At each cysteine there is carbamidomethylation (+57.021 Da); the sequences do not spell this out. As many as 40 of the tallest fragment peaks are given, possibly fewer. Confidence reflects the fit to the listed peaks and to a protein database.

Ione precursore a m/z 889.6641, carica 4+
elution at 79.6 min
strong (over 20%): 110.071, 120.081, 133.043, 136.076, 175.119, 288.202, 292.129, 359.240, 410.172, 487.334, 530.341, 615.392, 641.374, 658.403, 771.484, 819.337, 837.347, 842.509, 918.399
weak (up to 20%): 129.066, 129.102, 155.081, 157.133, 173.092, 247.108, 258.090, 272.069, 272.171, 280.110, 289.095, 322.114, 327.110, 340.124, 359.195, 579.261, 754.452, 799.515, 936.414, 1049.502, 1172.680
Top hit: DSHPAAGGGSVLCFGQCQYTAEEYQAIQK(carb)ALR, probability 0.40; else something unlisted, probability 0.60
Precursor neutral mass: 3554.627 Da
Peak assignments: 110.071 = immonium H; 120.081 = immonium F; 129.066 = internal AG; 133.043 = immonium C(cam); 136.076 = immonium Y; 155.081 = internal TA-H2O; 173.092 = internal TA; 175.119 = y1; 288.202 = y2; 289.095 = internal QC; 292.129 = internal QY; 322.114 = b3-H2O; 340.124 = b3; 359.240 = y3; 410.172 = b10-H2O(2+); 530.341 = y4; 641.374 = y5-NH3; 658.403 = y5; 754.452 = y6-NH3; 771.484 = y6; 819.337 = b10-H2O; 837.347 = b10; 918.399 = b11-H2O; 936.414 = b11; 1049.502 = b12

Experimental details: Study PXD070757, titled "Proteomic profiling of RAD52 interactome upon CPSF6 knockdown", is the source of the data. The specimen is from Homo sapiens. Conditions of this sample: strain: HEK293T; material: cells; treatment: RAD52-FLAG bait; extract: anti-FLAG immunoprecipitation. Cleavage enzyme: trypsin. Fragmentation: HCD; instrument: Q Exactive.